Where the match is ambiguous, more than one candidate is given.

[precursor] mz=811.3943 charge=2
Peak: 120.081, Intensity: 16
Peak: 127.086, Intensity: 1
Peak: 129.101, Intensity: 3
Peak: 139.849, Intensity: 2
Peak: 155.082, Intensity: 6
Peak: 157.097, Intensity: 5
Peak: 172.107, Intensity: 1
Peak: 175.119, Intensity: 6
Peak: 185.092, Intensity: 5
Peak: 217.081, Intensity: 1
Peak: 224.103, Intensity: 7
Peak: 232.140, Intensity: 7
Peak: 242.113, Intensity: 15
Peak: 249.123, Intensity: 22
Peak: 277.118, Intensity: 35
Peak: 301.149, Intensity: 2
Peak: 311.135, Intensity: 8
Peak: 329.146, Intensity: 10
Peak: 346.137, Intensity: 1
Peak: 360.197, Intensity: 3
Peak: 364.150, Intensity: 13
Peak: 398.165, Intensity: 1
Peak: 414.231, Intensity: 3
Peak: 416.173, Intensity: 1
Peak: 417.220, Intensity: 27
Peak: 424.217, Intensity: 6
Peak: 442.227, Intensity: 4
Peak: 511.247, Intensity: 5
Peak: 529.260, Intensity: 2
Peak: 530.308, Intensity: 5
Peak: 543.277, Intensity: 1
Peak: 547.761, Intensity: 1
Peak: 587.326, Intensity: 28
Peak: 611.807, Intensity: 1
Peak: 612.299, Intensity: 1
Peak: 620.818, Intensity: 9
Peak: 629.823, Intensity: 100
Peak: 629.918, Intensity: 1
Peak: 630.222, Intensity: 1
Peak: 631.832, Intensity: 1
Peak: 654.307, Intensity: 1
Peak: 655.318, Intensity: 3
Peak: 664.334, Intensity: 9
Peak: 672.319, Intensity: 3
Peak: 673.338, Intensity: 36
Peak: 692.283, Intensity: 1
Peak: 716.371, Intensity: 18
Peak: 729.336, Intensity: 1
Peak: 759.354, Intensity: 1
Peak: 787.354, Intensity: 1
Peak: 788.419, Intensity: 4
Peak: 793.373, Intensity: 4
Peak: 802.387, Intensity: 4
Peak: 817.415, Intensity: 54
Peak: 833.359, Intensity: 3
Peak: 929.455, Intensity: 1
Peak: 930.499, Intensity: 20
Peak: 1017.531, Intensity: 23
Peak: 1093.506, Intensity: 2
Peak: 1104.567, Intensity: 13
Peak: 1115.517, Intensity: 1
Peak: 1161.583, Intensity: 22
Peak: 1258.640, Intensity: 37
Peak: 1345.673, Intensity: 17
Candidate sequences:
  FESPGSSITEGIGQGR - 99%
Mods: none
Chemical formula: C68H108N20O26
Share of listed intensity explained: 90%
Observed mass: 1620.774 Da
Marked peaks:
Peak: 120.081, Intensity: 16 <F immonium>
Peak: 127.086, Intensity: 1 <int. PG-CO>
Peak: 129.101, Intensity: 3 <?>
Peak: 139.849, Intensity: 2 <?>
Peak: 155.082, Intensity: 6 <int. PG>
Peak: 157.097, Intensity: 5 <int. SP-CO>
Peak: 172.107, Intensity: 1 <?>
Peak: 175.119, Intensity: 6 <y_1>
Peak: 185.092, Intensity: 5 <int. SP>
Peak: 217.081, Intensity: 1 <int. ES>
Peak: 224.103, Intensity: 7 <int. SPG-H2O>
Peak: 232.140, Intensity: 7 <y_2>
Peak: 242.113, Intensity: 15 <int. SPG>
Peak: 249.123, Intensity: 22 <a_2>
Peak: 277.118, Intensity: 35 <b_2>
Peak: 301.149, Intensity: 2 <?>
Peak: 311.135, Intensity: 8 <?>
Peak: 329.146, Intensity: 10 <int. SPGS>
Peak: 346.137, Intensity: 1 <b_3-H2O>
Peak: 360.197, Intensity: 3 <y_3>
Peak: 364.150, Intensity: 13 <b_3>
Peak: 398.165, Intensity: 1 <?>
Peak: 414.231, Intensity: 3 <?>
Peak: 416.173, Intensity: 1 <?>
Peak: 417.220, Intensity: 27 <y_4>
Peak: 424.217, Intensity: 6 <?>
Peak: 442.227, Intensity: 4 <int. PGSSI>
Peak: 511.247, Intensity: 5 <?>
Peak: 529.260, Intensity: 2 <?>
Peak: 530.308, Intensity: 5 <y_5>
Peak: 543.277, Intensity: 1 <int. PGSSIT>
Peak: 547.761, Intensity: 1 <?>
Peak: 587.326, Intensity: 28 <y_6>
Peak: 611.807, Intensity: 1 <?>
Peak: 612.299, Intensity: 1 <?>
Peak: 620.818, Intensity: 9 <y_13-H2O(2+)>
Peak: 629.823, Intensity: 100 <y_13(2+)>
Peak: 629.918, Intensity: 1 <?>
Peak: 630.222, Intensity: 1 <?>
Peak: 631.832, Intensity: 1 <?>
Peak: 654.307, Intensity: 1 <?>
Peak: 655.318, Intensity: 3 <?>
Peak: 664.334, Intensity: 9 <y_14-H2O(2+)>
Peak: 672.319, Intensity: 3 <?>
Peak: 673.338, Intensity: 36 <y_14(2+)>
Peak: 692.283, Intensity: 1 <b_7>
Peak: 716.371, Intensity: 18 <y_7>
Peak: 729.336, Intensity: 1 <?>
Peak: 759.354, Intensity: 1 <?>
Peak: 787.354, Intensity: 1 <b_8-H2O>
Peak: 788.419, Intensity: 4 <?>
Peak: 793.373, Intensity: 4 <?>
Peak: 802.387, Intensity: 4 <p-H2O(2+)>
Peak: 817.415, Intensity: 54 <y_8>
Peak: 833.359, Intensity: 3 <?>
Peak: 929.455, Intensity: 1 <?>
Peak: 930.499, Intensity: 20 <y_9>
Peak: 1017.531, Intensity: 23 <y_10>
Peak: 1093.506, Intensity: 2 <?>
Peak: 1104.567, Intensity: 13 <y_11>
Peak: 1115.517, Intensity: 1 <?>
Peak: 1161.583, Intensity: 22 <y_12>
Peak: 1258.640, Intensity: 37 <y_13>
Peak: 1345.673, Intensity: 17 <y_14>

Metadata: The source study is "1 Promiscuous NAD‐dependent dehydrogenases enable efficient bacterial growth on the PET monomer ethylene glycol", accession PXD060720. Sampled organism(s): Paracoccus denitrificans SD1. The study asks which enzymes let Paracoccus denitrificans grow on the PET monomer ethylene glycol. Label-free whole-cell proteomics compared cells grown on ethylene glycol with cells grown on glyoxylate, and also profiled laboratory-evolved strains grown on ethylene glycol. The sample: material: cells. The protein sample was treated with trypsin for digestion. The instrument was Orbitrap Exploris 480, and the fragmentation method was HCD.